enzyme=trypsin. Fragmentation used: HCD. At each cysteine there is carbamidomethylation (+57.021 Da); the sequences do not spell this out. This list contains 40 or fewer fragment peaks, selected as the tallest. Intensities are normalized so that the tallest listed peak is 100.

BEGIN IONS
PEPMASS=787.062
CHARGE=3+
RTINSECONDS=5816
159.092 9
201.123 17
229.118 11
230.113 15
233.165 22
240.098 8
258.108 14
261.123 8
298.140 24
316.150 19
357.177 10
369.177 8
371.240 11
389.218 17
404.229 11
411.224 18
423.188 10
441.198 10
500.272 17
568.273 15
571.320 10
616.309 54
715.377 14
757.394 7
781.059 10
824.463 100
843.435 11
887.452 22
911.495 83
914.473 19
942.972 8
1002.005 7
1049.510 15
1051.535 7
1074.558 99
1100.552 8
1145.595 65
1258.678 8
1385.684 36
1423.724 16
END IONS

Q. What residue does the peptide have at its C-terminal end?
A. Lysine, written K.

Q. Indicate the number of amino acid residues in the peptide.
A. Peptide length = 20 residues.

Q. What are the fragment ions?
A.
404.229: y3
616.309: y5
715.377: y6
843.435: y7
914.473: y8
1100.552: y9
1385.684: y12
757.394: y13++
887.452: y15++
1002.005: y17++
1051.535: y18++
258.108: b2
357.177: b3
201.123: y2-NH3
942.972: y16-NH3++
240.098: b2-H2O
441.198: b4-NH3
568.273: b5-H2O
230.113: a2
781.059: precursor-H2O+++
389.218: int PYK
159.092: Imm-W

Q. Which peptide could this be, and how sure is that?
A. QEVTQPYKPSTWAQVPDWAK, probability 0.99
Likely also present: DLSLAYSPGVAEPVR/2 at m/z 787.42, with b2 229.118, b3 316.150, y3 371.240, b5 500.272, y5 571.320, y8 824.463, y9 911.495, y10 1074.558, y11 1145.595, y12 1258.678